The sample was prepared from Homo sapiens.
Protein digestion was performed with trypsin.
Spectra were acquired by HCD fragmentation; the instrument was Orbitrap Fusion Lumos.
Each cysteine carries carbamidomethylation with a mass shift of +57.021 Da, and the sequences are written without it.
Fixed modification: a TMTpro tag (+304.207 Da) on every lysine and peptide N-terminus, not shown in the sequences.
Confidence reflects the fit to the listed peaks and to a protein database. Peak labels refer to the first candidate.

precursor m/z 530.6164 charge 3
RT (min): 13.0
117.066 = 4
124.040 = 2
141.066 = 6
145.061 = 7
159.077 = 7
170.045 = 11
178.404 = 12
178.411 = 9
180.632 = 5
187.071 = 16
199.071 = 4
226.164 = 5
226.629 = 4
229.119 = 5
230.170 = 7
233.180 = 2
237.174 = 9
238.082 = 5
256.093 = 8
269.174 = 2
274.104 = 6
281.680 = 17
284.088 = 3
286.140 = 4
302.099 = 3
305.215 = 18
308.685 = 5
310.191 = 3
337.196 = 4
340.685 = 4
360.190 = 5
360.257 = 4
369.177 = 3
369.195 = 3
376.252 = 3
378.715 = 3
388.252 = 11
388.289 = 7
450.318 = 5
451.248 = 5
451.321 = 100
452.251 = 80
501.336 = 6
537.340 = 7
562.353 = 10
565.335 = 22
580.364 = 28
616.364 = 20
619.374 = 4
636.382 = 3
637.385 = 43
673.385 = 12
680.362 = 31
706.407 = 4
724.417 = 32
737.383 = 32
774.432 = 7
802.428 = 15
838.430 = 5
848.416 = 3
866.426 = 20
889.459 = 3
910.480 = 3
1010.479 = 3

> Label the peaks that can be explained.
451.321  y1+ +K
226.164  y1++
580.364  y2+ +E
637.385  y3+ +G
724.417  y4+ +S
910.480  y6+ +GE
452.251  b1+ +M[+15.9949]
565.335  b2+ +I
680.362  b3+ +D
737.383  b4+ +G
866.426  b5+ +E
1010.479  b7+ +SG
562.353  y2-H2O+
281.680  y2-H2O++
619.374  y3-H2O+
310.191  y3-H2O++
706.407  y4-H2O+
501.336  b2-CH4SO+
616.364  b3-CH4SO+
673.385  b4-CH4SO+
802.428  b5-CH4SO+
848.416  b5-H2O+
889.459  b6-CH4SO+
537.340  a2+
838.430  a5+
117.066  int SG-CO
145.061  int SG
159.077  int GE-CO
187.071  int GE
229.119  int ID
256.093  int GES-H2O
274.104  int GES
284.088  int DGE-H2O
286.140  int IDG
302.099  int DGE
305.215  intact tag

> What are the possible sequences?
M[+15.9949]IDGESGEK - near certain

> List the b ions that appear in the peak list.
b1, b2, b3, b4, b5 and b7.

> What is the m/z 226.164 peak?
mz=226.164; ion=y1++; description=the last residue (K), charge 2+